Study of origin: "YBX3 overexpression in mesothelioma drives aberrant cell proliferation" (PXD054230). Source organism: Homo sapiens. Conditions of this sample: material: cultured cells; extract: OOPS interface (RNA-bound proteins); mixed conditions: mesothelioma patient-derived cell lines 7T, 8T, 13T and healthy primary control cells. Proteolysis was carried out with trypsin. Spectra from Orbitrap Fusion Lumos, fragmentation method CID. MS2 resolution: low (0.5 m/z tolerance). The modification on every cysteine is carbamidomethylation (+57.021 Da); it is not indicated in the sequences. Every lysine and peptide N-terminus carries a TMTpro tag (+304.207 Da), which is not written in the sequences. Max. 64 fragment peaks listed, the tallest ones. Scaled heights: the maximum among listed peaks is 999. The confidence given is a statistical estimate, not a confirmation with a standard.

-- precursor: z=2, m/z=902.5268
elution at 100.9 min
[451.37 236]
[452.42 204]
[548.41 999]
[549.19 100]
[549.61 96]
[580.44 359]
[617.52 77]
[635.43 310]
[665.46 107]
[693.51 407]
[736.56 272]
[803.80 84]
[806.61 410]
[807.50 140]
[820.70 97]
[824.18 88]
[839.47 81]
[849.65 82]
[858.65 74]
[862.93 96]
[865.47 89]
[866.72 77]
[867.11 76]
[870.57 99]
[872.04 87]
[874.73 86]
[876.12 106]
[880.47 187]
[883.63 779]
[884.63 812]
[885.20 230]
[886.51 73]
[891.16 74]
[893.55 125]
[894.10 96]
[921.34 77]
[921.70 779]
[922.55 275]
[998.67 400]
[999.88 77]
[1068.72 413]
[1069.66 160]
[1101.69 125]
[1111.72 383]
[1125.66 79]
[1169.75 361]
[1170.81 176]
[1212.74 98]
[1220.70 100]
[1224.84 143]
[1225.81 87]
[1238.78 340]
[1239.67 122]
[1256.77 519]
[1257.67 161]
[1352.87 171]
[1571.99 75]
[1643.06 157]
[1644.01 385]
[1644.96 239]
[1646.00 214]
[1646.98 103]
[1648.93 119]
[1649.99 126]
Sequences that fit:
* FQILDFTSPK: almost certain
Mods: only the fixed ones
Precursor error: -2.1 ppm
Explained intensity: 65%
Protein match: Large ribosomal subunit protein uL1m (MRPL1, Q9BYD6)
Location: 109-118
Precursor neutral mass: 1803.039 Da
Order not fixed by the main ion series: none
Identified fragments: 451.37 (y1), 548.41 (y2), 635.43 (y3), 736.56 (y4), 883.63 (y5), 998.67 (y6), 1111.72 (y7), 1224.84 (y8), 1352.87 (y9), 452.42 (b1), 580.44 (b2), 693.51 (b3), 806.61 (b4), 921.70 (b5), 1068.72 (b6), 1169.75 (b7), 1256.77 (b8), 617.52 (y3-18), 866.72 (y5-17), 1238.78 (b8-18), 665.46 (a3), 893.55 (prec-18(2+)), 807.50 (b4 M+1), 922.55 (b5 M+1), 1069.66 (b6 M+1), 1170.81 (b7 M+1), 1225.81 (y8 M+1), 1239.67 (b8-18 M+1), 1257.67 (b8 M+1)